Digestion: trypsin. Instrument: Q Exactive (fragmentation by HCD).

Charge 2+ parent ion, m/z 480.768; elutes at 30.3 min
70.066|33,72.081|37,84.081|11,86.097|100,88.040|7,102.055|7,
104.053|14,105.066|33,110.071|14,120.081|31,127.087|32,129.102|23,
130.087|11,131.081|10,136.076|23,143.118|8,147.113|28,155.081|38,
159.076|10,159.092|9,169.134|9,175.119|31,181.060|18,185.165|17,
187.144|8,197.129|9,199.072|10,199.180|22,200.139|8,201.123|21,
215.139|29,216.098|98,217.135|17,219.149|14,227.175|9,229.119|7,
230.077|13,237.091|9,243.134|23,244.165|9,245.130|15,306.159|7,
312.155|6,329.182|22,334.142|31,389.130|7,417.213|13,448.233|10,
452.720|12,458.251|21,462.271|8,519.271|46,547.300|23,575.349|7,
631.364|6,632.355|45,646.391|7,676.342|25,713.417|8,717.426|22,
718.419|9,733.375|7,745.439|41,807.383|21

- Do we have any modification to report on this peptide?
  Yes, this peptide carries carbamidomethylation on C7.

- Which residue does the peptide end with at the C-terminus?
  Arginine, written R.

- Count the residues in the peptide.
  A total of 8 residues.

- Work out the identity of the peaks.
  175.12 y1
448.23 y3
519.27 y4
632.36 y5
745.44 y6
216.10 b2
329.18 b3
199.07 b2-NH3
312.16 b3-NH3
86.10 imm(L/I)

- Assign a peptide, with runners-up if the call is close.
  SQLIALC(+57.02)R
Confidence in the match: confident, 98%
Other contenders: nothing close

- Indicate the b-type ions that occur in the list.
  b2 and b3.

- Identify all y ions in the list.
  y1, y3, y4, y5 and y6.

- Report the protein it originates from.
  Mitochondrial proton/calcium exchanger protein (PSYICH_LOCUS748, A0A9P0CIM1), residues 298 to 305.